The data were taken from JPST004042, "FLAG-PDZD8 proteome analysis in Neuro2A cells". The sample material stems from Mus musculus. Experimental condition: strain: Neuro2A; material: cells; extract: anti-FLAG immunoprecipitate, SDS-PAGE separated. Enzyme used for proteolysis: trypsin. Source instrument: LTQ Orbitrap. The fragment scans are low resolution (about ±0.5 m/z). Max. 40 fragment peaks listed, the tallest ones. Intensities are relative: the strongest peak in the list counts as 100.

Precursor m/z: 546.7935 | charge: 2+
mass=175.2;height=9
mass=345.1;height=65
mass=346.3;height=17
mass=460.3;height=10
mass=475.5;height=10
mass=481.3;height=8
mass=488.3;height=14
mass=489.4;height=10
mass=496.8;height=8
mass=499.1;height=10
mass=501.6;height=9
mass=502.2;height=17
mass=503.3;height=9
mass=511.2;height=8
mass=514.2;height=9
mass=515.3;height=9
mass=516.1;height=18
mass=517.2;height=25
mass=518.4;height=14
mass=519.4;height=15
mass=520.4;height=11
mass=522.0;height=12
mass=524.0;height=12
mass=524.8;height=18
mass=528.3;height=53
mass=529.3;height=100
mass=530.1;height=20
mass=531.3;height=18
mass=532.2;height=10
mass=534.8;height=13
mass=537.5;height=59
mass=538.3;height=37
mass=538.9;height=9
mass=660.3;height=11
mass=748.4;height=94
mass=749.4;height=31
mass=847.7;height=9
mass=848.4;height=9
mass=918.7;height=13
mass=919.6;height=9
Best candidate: YLREADVAR, 99%
Formula: C47H77N15O15 | Theoretical neutral mass: 1091.5724 Da | Matched intensity: 35% | Bond coverage: 5 of 8 | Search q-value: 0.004 | Protein match: Protein THEM6 (Them6, Q80ZW2) | Protein's organism: Mus musculus
Peaks accounted for: y1 = 175.2, y3 = 345.1, y4 = 460.3, y5 = 531.3, prec-18^2 = 537.5, y6 = 660.3, b6 = 748.4, b6 iso1 = 749.4